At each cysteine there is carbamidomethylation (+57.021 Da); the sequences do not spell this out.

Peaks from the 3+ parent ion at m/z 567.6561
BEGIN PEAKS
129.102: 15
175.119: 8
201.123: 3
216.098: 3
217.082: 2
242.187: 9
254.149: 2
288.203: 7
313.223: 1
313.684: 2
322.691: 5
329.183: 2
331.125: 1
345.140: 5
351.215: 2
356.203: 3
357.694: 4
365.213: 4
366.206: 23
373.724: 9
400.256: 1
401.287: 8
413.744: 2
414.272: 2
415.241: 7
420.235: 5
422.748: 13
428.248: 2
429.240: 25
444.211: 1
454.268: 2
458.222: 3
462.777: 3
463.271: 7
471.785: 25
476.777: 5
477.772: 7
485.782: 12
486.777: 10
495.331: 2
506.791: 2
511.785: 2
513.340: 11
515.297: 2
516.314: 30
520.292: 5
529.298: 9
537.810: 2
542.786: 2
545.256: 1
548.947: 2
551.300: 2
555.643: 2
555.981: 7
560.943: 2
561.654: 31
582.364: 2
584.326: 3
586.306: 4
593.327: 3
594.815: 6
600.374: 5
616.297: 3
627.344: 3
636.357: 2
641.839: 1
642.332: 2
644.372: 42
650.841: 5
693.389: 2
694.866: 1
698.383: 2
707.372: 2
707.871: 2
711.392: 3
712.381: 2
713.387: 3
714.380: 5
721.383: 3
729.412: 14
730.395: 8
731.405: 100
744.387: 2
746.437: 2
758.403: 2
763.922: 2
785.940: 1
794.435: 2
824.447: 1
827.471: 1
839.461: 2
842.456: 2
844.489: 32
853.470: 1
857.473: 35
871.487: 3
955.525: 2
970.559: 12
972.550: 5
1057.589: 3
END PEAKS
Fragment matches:
175.119	y(1)
288.203	y(2)
401.287	y(3)
516.314	y(4)
644.372	y(5)
322.691	y(5) 2+
731.405	y(6)
366.206	y(6) 2+
844.489	y(7)
422.748	y(7) 2+
972.550	y(8)
486.777	y(8) 2+
551.300	y(9) 2+
594.815	y(10) 2+
694.866	y(12) 2+
730.395	y(13) 2+
794.435	y(14) 2+
242.187	b(2)
313.223	b(3)
414.272	b(4)
513.340	b(5)
600.374	b(6)
729.412	b(7)
365.213	b(7) 2+
857.473	b(8)
429.240	b(8) 2+
970.559	b(9)
485.782	b(9) 2+
1057.589	b(10)
529.298	b(10) 2+
593.327	b(11) 2+
650.841	b(12) 2+
763.922	b(14) 2+
627.344	y(5)-NH3
313.684	y(5)-H2O 2+
713.387	y(6)-H2O
714.380	y(6)-NH3
357.694	y(6)-NH3 2+
827.471	y(7)-NH3
413.744	y(7)-H2O 2+
955.525	y(8)-NH3
477.772	y(8)-H2O 2+
542.786	y(9)-NH3 2+
586.306	y(10)-NH3 2+
721.383	y(13)-H2O 2+
495.331	b(5)-H2O
582.364	b(6)-H2O
712.381	b(7)-NH3
356.203	b(7)-H2O 2+
839.461	b(8)-H2O
420.235	b(8)-H2O 2+
476.777	b(9)-H2O 2+
520.292	b(10)-H2O 2+
584.326	b(11)-H2O 2+
641.839	b(12)-H2O 2+
642.332	b(12)-NH3 2+
698.383	b(13)-H2O 2+
561.654	precursor-H2O 3+
201.123	internal-TV
216.098	internal-SQ
217.082	internal-SE
329.183	internal-QLS
331.125	internal-SQD
345.140	internal-SEQ
400.256	internal-KATV
444.211	internal-VSEQ
458.222	internal-SEQL
Possible peptides:
  LKATVSEQLSQDLLR (very strong, 99%)
Molecular formula: C73H129N21O25 | Calculated mass: 1699.9468 Da | Precursor error: -0.2 ppm | Share of listed intensity explained: 82% | Cleavages seen: 14 of 14 | Residues whose order the peaks leave open: none

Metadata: Conditions of this sample: run type: standard. Frag. method: HCD. The sample consists of synthetic peptides.